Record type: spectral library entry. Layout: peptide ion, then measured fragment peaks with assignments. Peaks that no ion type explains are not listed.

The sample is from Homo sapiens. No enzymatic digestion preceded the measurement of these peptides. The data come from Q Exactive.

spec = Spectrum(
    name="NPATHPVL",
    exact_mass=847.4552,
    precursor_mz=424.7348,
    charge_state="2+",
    ions=[(132.102, 100, "y1"), (195.075, 15, "b2-NH3"), (212.103, 19, "b2"), (328.223, 48, "y3"), (503.233, 19, "b5-H2O"), (637.364, 32, "y6")]
)
Certainty: almost certain, 98%

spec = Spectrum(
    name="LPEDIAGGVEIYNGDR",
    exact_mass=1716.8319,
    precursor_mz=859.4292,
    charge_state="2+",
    ions=[(183.150, 5, "a2"), (227.103, 7, "internal PE"), (286.140, 5, "internal GVE"), (342.130, 20, "internal PED"), (427.222, 9, "a4"), (455.213, 30, "b4"), (526.251, 9, "internal PEDIA"), (540.306, 17, "a5"), (568.301, 6, "b5"), (624.280, 8, "y5"), (737.358, 7, "y6"), (866.402, 20, "y7"), (965.453, 5, "y8"), (1022.489, 20, "y9"), (1079.511, 81, "y10"), (1150.550, 100, "y11"), (1263.648, 12, "y12"), (1378.665, 21, "y13"), (1507.708, 19, "y14"), (1604.763, 19, "y15")]
)
Certainty: almost certain, 99%

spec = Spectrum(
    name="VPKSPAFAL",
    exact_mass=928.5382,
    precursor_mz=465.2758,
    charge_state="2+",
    ions=[(132.102, 86, "y1"), (203.139, 53, "y2"), (415.741, 34, "y8^2+"), (580.349, 38, "b6"), (628.348, 44, "internal PKSPAF"), (727.413, 100, "b7"), (733.426, 31, "y7"), (770.456, 34, "a8"), (780.432, 27, "b8-H2O"), (798.450, 61, "b8"), (830.478, 69, "y8")]
)
Certainty: almost certain, 99%